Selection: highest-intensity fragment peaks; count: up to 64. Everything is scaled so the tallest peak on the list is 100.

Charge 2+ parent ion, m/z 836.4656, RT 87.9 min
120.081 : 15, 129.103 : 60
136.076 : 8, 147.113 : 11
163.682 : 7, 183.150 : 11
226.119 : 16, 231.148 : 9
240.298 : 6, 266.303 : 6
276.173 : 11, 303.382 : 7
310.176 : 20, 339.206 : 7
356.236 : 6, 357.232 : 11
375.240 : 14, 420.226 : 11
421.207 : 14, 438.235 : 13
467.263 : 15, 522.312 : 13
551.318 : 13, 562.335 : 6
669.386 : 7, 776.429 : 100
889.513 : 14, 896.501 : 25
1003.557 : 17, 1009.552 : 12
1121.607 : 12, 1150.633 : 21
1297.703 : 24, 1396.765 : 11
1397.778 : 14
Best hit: KFVFFNIPQIQYK
Conf.: very high, 99%
Next best: none found
Modified residues: none | Chemical formula: C84H122N18O18 | Share of listed intensity explained: 88% | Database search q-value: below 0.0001 | From protein: Small ribosomal subunit protein mS25 (MRPS25, P82663) | Position in protein: 46-58 | Organism: Homo sapiens | Order not fixed by the main ion series: K1-F2, P8-Q9
Ion assignments: 147.11 y1; 310.18 y2; 438.24 y3; 551.32 y4; 776.43 y6; 889.51 y7; 1003.56 y8; 1150.63 y9; 1297.70 y10; 1396.77 y11; 276.17 b2; 375.24 b3; 522.31 b4; 669.39 b5; 896.50 b7; 1121.61 b9; 129.10 y1-H2O; 420.23 y3-H2O; 421.21 y3-NH3; 357.23 b3-H2O; 226.12 PQ internal; 339.21 IPQ internal; 467.26 PQIQ internal; 120.08 imm(F); 136.08 imm(Y); 1397.78 y11 iso1

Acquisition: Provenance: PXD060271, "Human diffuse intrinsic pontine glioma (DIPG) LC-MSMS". The biological material was derived from Homo sapiens. Sample details: material: cells; extract: anti-Flag immunoprecipitation. Enzymatic digestion was performed using trypsin. Run on Q Exactive HF, fragmented with HCD.